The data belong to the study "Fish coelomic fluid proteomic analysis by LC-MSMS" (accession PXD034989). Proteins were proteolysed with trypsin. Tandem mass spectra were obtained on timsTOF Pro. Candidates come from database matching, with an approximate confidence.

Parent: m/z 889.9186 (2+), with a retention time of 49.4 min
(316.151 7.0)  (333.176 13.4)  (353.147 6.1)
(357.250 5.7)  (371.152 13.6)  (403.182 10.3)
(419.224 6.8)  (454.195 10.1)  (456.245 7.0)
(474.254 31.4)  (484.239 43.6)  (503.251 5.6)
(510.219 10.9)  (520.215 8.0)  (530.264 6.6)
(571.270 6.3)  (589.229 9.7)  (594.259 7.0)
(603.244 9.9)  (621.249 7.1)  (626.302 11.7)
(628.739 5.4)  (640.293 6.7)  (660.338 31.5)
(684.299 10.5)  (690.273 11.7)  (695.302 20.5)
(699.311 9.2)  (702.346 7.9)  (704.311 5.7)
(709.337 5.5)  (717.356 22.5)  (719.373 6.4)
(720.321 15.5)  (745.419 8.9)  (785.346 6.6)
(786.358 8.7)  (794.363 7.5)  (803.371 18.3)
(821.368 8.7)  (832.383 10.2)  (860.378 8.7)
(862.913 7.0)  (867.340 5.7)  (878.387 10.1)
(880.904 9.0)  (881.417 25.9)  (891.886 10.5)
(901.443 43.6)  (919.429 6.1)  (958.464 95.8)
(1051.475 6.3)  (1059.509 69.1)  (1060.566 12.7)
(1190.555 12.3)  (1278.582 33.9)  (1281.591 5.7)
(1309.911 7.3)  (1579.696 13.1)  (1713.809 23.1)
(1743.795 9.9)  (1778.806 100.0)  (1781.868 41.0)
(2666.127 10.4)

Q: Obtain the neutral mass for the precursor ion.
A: Result 1777.823 Da; calc: (m/z − 1.00728) × 2.

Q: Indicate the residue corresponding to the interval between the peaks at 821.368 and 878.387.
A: Observed 57.019, residue mass 57.021, matched to glycine (G).

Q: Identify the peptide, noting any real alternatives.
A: LSDSVSMTGPSGPMVEGK
Confidence: confident

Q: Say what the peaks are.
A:
- b3, 316.151
- y3, 333.176
- b4, 403.182
- b5-H2O, 484.239
- y11 2+, 530.264
- b6-H2O, 571.270
- y6, 660.338
- y7, 717.356
- b7, 720.321
- b8, 821.368
- b9-H2O, 860.378
- b9, 878.387
- precursor-H2O 2+, 880.904
- y9, 901.443
- y10, 958.464
- y11, 1059.509
- y12, 1190.555